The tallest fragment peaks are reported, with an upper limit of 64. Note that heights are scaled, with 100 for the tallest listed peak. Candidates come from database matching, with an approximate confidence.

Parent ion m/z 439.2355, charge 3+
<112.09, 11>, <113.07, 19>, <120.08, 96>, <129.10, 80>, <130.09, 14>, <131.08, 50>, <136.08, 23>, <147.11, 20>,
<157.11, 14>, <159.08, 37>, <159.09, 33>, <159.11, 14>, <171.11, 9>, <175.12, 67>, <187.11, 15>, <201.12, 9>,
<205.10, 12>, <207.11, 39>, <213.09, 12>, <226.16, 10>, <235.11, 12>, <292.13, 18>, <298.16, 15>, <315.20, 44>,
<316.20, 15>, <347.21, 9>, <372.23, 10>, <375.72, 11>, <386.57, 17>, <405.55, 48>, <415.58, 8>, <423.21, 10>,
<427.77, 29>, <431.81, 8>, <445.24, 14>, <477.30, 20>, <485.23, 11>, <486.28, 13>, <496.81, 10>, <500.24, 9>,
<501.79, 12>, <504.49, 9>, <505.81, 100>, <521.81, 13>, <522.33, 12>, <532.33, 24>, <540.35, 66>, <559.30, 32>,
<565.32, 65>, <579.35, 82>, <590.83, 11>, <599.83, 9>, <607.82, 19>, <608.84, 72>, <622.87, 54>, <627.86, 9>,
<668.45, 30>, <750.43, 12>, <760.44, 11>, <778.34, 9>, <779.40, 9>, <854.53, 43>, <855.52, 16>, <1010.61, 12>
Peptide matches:
#1 TPDLEEVGKTAR 90%
Calculated monoisotopic mass: 1314.6779 Da | Backbone bonds with an ion: 9 of 11 | Protein: Alanine--tRNA ligase (alaS, A0A8S0WYL7) | Protein positions: 70-81 | Species: Acididesulfobacillus acetoxydans | Precursor neutral mass: 1314.685 Da | Residues whose order the peaks leave open: G8-K9, T10-A11
Annotated peaks: 112.09 immonium R-NH3 | 157.11 y1-H2O | 171.11 a2 | 175.12 y1 | 316.20 y6(2+) | 347.21 y3 | 405.55 y11(3+) | 445.24 y8(2+) | 501.79 y9(2+) | 532.33 y5 | 559.30 y10(2+) | 607.82 y11(2+) | 760.44 y7
Looks chimeric with: ASFGVWKPKPAK/3 at m/z 439.26, with 147.11 y1 | 159.08 b2 | 315.20 y3 | 540.35 y5 | 668.45 y6 | 854.53 y7

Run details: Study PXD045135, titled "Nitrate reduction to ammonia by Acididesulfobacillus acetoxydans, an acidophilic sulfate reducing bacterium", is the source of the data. Sample organism: Acididesulfobacillus acetoxydans. Recorded for this sample: strain: DSM 29876; material: cells; medium: anoxic basal medium with glycerol and yeast extract; time: mid-exponential phase; treatment: nitrate as electron acceptor (20 mM nitrate). The proteins had been digested by trypsin. The peptide ions were fragmented by HCD; the mass spectrometer was Orbitrap Exploris 480.